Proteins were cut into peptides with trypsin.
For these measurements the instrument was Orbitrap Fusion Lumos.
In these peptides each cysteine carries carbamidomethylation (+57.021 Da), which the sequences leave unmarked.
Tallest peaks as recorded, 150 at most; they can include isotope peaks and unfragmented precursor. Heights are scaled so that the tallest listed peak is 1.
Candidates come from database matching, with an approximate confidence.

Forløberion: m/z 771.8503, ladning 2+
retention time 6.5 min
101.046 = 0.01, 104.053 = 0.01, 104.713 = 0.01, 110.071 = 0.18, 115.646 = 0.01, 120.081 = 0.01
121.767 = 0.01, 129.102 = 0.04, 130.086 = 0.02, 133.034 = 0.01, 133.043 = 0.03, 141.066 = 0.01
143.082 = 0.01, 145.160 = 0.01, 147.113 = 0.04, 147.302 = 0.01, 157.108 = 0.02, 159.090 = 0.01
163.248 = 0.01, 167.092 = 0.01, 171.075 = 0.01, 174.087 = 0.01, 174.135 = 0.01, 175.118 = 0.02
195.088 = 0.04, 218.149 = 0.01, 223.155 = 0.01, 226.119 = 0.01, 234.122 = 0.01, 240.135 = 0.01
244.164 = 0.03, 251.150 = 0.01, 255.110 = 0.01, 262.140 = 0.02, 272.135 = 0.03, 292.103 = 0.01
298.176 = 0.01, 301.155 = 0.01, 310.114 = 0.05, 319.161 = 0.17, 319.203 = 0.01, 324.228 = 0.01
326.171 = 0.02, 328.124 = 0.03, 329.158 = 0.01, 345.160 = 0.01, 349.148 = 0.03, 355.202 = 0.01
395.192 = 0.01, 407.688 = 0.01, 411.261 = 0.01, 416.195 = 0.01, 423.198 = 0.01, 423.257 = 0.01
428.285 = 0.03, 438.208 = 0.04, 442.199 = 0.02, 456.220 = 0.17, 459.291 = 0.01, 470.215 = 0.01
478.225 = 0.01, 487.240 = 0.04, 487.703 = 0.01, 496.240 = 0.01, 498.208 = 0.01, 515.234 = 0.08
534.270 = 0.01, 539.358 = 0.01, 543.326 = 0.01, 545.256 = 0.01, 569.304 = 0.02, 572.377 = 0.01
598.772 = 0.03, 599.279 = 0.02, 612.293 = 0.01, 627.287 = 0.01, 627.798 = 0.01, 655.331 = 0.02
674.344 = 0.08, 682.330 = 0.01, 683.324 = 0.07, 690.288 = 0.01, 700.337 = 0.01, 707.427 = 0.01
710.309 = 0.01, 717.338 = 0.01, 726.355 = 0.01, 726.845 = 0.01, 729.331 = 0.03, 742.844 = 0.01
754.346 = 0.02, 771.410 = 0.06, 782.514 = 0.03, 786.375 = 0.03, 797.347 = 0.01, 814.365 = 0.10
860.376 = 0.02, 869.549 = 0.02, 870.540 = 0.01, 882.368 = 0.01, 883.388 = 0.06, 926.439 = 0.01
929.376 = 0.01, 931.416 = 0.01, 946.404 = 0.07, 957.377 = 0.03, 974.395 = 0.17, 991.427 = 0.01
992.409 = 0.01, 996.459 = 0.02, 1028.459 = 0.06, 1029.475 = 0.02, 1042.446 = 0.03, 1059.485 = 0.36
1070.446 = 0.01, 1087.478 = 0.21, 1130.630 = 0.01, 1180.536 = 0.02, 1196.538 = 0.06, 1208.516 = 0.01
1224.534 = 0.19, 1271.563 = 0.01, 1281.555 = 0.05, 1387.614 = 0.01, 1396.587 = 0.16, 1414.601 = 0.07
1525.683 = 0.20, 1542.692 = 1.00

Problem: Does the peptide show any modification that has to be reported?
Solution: None to report.

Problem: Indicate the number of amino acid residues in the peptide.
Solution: The peptide is 13 residues long.

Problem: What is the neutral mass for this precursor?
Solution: Neutral mass = 2 × (m/z − 1.00728) = 1541.686 Da.

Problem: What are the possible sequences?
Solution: RDGWPAMCIHGDK
Match confidence: 0.99
Next best: none

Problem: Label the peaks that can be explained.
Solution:
p+ 1542.692
a9+ 1059.485
b9+ 1087.478
b10+ 1224.534
Imm-H 110.071
b8+ 974.395
y4+ 456.220
y3+ 319.161
b12+ 1396.587
b7+ 814.365
b4+ 515.234
a8+ 946.404
b6+ 683.324
y10-H2O+ 1196.538
y9+ 1028.459
internal-HGD 310.114
b11+ 1281.555
y1+ 147.113
y4-H2O+ 438.208
internal-HG 195.088
y1-H2O+ 129.102
a4+ 487.240
b2+ 272.135
Imm-C(cam) 133.043
y10-H2O++ 598.772
y6+ 729.331
b8-NH3+ 957.377
a7+ 786.375
a6+ 655.331
y5+ 569.304
y2+ 262.140
y10-H2O++ isotope 599.279
y1-NH3+ 130.086
y7+ 860.376
b4-NH3+ 498.208
y8+ 931.416
b7++ 407.688
b3+ 329.158
y11-H2O++ 627.287
y11+ 1271.563
Imm-M 104.053
b12-NH3++ 690.288
internal-IH-CO 223.155
b9-NH3+ 1070.446
b8++ 487.703
b2-NH3+ 255.110
b7-NH3+ 797.347
internal-PAMCIH 710.309
b5+ 612.293
internal-IHGD 423.198
internal-IH 251.150
Imm-W 159.090
internal-HG-CO 167.092

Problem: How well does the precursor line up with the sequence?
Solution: The theoretical m/z is 771.8507, which gives an error of -0.5 ppm.

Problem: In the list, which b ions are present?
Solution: b2, b3, b4, b5, b6, b7, b8, b9, b10, b11 and b12.

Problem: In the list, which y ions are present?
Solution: y1, y2, y3, y4, y5, y6, y7, y8, y9 and y11.

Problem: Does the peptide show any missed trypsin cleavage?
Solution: No cut occurred after R1, so the count is 1.